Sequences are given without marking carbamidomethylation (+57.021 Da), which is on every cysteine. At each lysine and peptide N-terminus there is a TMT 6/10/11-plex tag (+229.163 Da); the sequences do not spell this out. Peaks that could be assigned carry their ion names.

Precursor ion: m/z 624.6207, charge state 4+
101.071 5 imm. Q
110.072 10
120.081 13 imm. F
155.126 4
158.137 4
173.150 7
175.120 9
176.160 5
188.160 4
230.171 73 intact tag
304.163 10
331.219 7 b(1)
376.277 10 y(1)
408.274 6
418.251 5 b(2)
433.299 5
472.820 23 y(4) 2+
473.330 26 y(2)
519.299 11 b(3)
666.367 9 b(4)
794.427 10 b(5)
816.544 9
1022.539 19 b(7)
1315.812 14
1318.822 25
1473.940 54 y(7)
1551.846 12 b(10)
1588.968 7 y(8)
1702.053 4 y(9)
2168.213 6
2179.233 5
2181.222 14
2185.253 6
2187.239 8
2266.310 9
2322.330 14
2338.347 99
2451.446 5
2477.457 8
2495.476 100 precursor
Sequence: TSTFQIN(+0.98)GKDNKPK
Estimated confidence: 0.99
Runners-up: none in contention
Mods: deamidation on N7; Calculated monoisotopic mass: 2494.4567 Da; Intensity explained: 58%; Source protein: Nucleosome-remodeling factor subunit BPTF (BPTF, Q12830); Organism: Homo sapiens

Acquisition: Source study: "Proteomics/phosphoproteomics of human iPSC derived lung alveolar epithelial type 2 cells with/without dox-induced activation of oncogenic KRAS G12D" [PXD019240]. Species of origin: Homo sapiens. Experimental condition: strain: iPSC line with NKX2-1 GFP and SFTPC tdTomato reporters; material: iPSC-derived alveolar epithelial type 2 cells; genotype: doxycycline-inducible KRAS G12D in AAVS1; extract: whole proteome; tmt mix: doxycycline vs vehicle. Proteins were subjected to digestion with trypsin. Measured on Q Exactive HF-X. Fragments with a clear isotope pattern were recalculated as singly charged ions.